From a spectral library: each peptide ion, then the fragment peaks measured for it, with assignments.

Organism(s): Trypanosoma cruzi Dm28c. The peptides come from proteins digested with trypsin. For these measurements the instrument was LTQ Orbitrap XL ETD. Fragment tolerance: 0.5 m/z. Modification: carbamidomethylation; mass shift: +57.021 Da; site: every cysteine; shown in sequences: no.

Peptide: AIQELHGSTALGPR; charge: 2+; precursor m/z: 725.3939
258.05 ... 8
313.10 ... 8 = b3+
389.16 ... 8
425.16 ... 7 = b4-NH3+
426.16 ... 8
442.29 ... 25 = y4+ or b4+
443.14 ... 8
461.16 ... 12
497.06 ... 9
504.21 ... 29
505.26 ... 10
514.21 ... 10
515.18 ... 17
555.34 ... 8 = b5+
560.40 ... 8
614.38 ... 15 = y6+
615.33 ... 31
616.36 ... 9
624.60 ... 35
625.34 ... 14
629.04 ... 9
632.27 ... 48
633.34 ... 24
638.08 ... 17
655.37 ... 7
663.63 ... 7
664.33 ... 13 = a6+
665.24 ... 7
675.59 ... 9
679.36 ... 9
680.41 ... 11
682.46 ... 24
683.21 ... 14
684.28 ... 9
689.31 ... 10
690.10 ... 12 = y13++
691.16 ... 7
692.35 ... 27 = b6+
693.47 ... 16 = b6+ isotope
695.20 ... 6
696.27 ... 9
698.18 ... 9
701.34 ... 13 = y7+
731.29 ... 51
732.31 ... 18
758.36 ... 87 = y8+
759.39 ... 29 = y8+ isotope
782.23 ... 9
799.33 ... 7
800.31 ... 9
817.33 ... 16
818.33 ... 7
895.42 ... 100 = y9+
896.41 ... 37 = y9+ isotope
917.35 ... 61
918.46 ... 34
988.36 ... 20
989.46 ... 15
1008.57 ... 21 = y10+ or b10+
1009.54 ... 7
1103.52 ... 8 = b11-H2O+
1137.59 ... 12 = y11+
1160.53 ... 9 = b12-H2O+
1161.47 ... 8 = b12-H2O+ isotope
Chance of being right: 99%

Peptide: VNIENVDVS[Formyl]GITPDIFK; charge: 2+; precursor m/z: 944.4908
425.05 ... 13
553.17 ... 10 = b5-NH3+
619.32 ... 48 = y5+
624.29 ... 9
635.38 ... 9
637.27 ... 24
652.28 ... 14 = b6-NH3+
669.28 ... 11 = b6+
696.38 ... 12
720.37 ... 100 = y6+
721.28 ... 27 = y6+ isotope
751.38 ... 16
752.39 ... 18
774.11 ... 38
782.52 ... 13
833.50 ... 9 = y7+
838.21 ... 10
849.51 ... 8
856.14 ... 14
864.38 ... 12
865.44 ... 10
866.40 ... 16 = b8-NH3+
883.43 ... 15 = b8+
890.43 ... 21 = y8+
891.60 ... 24
898.41 ... 9
904.08 ... 11
965.62 ... 9
987.50 ... 21 = y9-H2O+
988.51 ... 8
1003.03 ... 9
1005.47 ... 65 = y9+
1006.42 ... 28 = y9+ isotope
1052.41 ... 13
1053.43 ... 12
1068.20 ... 10
1069.21 ... 10
1103.62 ... 16
1104.54 ... 28 = y10+
1136.45 ... 52
1137.53 ... 20
1143.29 ... 9
1150.69 ... 18
1151.59 ... 15
1160.69 ... 14
1166.56 ... 11
1168.57 ... 31 = b11+
1169.54 ... 20 = b11+ isotope
1195.69 ... 17
1209.26 ... 9
1219.55 ... 75 = y11+
1220.53 ... 38 = y11+ isotope
1251.60 ... 17 = b12-H2O+
1252.56 ... 14
1269.67 ... 13 = b12+
1270.62 ... 11 = b12+ isotope
1318.62 ... 14 = y12+
1319.59 ... 10 = y12+ isotope
1328.71 ... 9
1364.67 ... 13
1432.70 ... 18 = y13+
1433.69 ... 12 = y13+ isotope
1561.67 ... 14 = y14+
1562.67 ... 9 = y14+ isotope
Chance of being right: 90%